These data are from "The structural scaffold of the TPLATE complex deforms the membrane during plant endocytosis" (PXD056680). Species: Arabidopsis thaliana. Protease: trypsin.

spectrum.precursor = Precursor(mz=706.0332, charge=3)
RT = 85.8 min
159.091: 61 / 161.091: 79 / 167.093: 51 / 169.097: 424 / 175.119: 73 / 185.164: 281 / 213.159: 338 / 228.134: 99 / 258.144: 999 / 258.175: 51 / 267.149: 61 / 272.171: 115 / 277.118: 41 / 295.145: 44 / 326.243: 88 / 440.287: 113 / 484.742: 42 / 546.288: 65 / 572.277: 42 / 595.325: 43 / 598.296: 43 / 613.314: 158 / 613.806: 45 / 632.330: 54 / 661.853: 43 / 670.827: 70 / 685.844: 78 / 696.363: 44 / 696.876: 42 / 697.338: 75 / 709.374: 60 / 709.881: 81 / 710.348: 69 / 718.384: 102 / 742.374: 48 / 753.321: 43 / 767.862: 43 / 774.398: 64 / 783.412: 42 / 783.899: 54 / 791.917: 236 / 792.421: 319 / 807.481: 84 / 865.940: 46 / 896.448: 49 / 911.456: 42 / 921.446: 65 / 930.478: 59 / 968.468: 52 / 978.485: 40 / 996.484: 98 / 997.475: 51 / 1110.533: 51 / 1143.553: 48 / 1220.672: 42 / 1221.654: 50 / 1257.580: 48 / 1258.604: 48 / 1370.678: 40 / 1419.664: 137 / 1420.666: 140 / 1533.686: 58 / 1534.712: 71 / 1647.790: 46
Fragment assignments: 161.09 [y2 +AA]; 258.14 [y3 +P]; 213.16 [b2 +VI]; 326.24 [b3 +I]; 440.29 [b4 +N]; 807.48 [b7 +PNR]; 1220.67 [b11]; 718.38 [b13++ +TN]; 791.92 [b14++ +F]; 709.37 [b13-H2O++]; 783.41 [b14-NH3++]; 185.16 [a2]; 169.10 [int(PA)]; 228.13 [int(IN)]; 267.15 [int(FF-CO)]; 277.12 [int(FE)]; 295.15 [int(FF)]; 709.88 [b13-H2O++ isotope]; 792.42 [b14++ isotope]
Best hit: VIINPNRPSTQTNFFEPAA
ID confidence: very high
PTMs: none
Chemical formula: C95H146N26O29
Mass error: +1.4 ppm
Bonds covered: 9 of 18
Peptide ends: one end was not made by the enzyme